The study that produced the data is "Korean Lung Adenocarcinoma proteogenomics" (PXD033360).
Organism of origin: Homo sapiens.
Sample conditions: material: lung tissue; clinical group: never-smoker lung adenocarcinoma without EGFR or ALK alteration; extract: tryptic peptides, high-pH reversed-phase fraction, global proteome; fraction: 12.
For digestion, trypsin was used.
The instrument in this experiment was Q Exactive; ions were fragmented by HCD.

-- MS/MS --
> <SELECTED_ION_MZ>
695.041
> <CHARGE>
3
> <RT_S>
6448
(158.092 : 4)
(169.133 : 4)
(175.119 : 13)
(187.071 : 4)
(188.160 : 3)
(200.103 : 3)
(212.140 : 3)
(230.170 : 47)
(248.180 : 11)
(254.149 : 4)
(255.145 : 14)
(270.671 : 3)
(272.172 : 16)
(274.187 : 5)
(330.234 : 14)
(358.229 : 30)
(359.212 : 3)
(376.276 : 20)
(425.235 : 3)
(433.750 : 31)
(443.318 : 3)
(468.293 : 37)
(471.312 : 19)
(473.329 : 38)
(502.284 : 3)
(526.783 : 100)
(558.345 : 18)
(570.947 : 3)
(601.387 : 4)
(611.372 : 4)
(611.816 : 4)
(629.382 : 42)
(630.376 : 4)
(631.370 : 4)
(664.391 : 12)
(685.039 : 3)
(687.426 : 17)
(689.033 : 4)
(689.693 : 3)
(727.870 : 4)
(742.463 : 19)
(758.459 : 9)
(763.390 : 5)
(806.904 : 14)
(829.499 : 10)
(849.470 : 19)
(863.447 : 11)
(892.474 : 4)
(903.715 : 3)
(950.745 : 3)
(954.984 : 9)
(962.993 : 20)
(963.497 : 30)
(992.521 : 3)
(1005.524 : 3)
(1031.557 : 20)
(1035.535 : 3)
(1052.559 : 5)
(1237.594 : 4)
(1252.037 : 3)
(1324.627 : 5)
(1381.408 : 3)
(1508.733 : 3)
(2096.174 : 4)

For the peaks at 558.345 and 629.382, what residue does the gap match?
A difference of 71.037 is observed; it matches alanine (A), residue mass 71.037.

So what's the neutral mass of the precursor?
Taking the proton mass 1.00728 off the m/z and then multiplying by 3 gives 2082.101 Da.

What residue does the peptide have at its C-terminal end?
The residue is arginine (R).

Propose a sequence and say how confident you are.
[+229.1629]-QLSALSSDGEGQGRPVPR
Probability correct: 0.99

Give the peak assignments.
175.119 → y1
272.172 → y2
468.293 → y4
433.750 → y8++
1052.559 → y10
526.783 → y10++
727.870 → y14++
763.390 → y15++
806.904 → y16++
863.447 → y17++
358.229 → b1
471.312 → b2
558.345 → b3
629.382 → b4
742.463 → b5
829.499 → b6
1031.557 → b8
158.092 → y1-NH3
255.145 → y2-NH3
664.391 → y6-NH3
849.470 → y8-NH3
425.235 → y8-NH3++
1035.535 → y10-NH3
1237.594 → y12-NH3
1324.627 → y13-NH3
1508.733 → y15-NH3
611.372 → b4-H2O
330.234 → a1
443.318 → a2
601.387 → a4
689.033 → p-H2O+++
187.071 → int. GE
230.170 → tag ion